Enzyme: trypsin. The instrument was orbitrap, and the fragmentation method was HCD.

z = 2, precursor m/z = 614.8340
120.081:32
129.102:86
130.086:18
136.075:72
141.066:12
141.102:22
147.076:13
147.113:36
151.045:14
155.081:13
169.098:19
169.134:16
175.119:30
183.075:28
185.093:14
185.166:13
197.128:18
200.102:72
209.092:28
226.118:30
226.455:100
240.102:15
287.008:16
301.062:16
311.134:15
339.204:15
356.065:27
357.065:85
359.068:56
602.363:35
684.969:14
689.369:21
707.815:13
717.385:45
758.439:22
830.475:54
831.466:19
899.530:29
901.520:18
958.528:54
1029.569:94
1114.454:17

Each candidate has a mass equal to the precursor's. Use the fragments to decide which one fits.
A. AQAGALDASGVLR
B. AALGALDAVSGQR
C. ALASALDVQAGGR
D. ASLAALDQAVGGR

Result: A, AQAGALDASGVLR.

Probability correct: 0.99
Peak annotations:
- y1, 175.119
- b2-NH3, 183.075
- b2, 200.102
- b4-NH3, 311.134
- y6, 602.363
- y7, 717.385
- y8, 830.475
- y9, 901.520
- y10, 958.528
- y11, 1029.569